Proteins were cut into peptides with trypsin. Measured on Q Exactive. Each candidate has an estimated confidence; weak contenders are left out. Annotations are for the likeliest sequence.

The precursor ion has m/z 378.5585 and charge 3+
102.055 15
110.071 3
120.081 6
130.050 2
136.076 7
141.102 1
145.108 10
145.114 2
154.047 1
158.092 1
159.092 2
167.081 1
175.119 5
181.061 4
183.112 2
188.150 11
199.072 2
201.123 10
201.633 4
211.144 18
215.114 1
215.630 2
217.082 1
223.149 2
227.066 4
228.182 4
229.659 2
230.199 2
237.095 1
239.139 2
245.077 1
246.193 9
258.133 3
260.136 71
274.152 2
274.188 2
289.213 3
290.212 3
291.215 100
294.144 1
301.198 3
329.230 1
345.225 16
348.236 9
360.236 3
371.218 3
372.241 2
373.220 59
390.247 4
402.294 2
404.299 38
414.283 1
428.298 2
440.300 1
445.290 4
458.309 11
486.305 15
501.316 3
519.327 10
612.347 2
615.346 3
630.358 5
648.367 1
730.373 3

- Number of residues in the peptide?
  7 residues.

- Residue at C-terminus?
  K = lysine.

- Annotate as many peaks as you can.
  291.215 y1 +K[+144.1021]; 404.299 y2 +L; 519.327 y3 +D; 648.367 y4 +E; 260.136 b1 +[+144.1021]-D; 373.220 b2 +L; 486.305 b3 +I; 615.346 b4 +E; 730.373 b5 +D; 274.188 y1-NH3; 501.316 y3-H2O; 630.358 y4-H2O; 345.225 a2; 458.309 a3; 217.082 int(ED-CO); 227.066 int(ED-H2O); 245.077 int(ED); 102.055 Imm-E; 145.108 whole tag

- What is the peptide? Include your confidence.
  [+144.1021]-DLIEDLK[+144.1021]
Assignment confidence: firm

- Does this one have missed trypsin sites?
  Count: 0.

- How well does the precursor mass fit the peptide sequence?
  The computed m/z is 378.5601; the error is therefore -4.1 ppm.

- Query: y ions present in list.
  y1, y2, y3 and y4.

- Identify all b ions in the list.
  b1, b2, b3, b4 and b5.